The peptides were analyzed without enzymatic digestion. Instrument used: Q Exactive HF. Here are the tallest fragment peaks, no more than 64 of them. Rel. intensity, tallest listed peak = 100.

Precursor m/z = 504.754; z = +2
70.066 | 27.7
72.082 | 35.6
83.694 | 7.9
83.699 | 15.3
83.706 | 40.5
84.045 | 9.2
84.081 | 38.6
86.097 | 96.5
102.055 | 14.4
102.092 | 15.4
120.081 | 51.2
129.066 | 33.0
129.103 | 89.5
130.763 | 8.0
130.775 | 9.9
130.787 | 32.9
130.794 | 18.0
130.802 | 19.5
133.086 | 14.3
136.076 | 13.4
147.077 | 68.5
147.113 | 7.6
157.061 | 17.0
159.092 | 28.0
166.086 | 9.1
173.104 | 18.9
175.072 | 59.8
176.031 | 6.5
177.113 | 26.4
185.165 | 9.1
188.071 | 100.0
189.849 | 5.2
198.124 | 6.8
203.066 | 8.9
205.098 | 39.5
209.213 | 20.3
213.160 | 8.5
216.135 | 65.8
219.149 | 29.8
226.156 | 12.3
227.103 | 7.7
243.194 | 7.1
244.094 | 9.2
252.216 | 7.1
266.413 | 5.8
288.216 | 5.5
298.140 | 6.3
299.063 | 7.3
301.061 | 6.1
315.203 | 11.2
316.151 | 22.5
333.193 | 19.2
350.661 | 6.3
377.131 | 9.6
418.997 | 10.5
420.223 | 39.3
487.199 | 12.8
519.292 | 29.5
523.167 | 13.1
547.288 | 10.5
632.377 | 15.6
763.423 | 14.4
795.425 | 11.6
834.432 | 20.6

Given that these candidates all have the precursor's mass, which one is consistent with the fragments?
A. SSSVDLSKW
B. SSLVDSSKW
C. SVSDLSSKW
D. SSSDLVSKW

The peptide is SSSDLVSKW (D).

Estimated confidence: 99%
Peak annotations:
  72.082 Imm-V
  84.081 Imm-K-NH3
  86.097 Imm-L/I
  147.077 a2
  157.061 b2-H2O
  159.092 Imm-W
  175.072 b2
  205.098 y1
  244.094 b3-H2O
  298.140 int SDL-H2O
  315.203 int VSK
  316.151 int SDL
  333.193 y2
  377.131 b4
  420.223 y3
  519.292 y4
  632.377 y5
  834.432 y7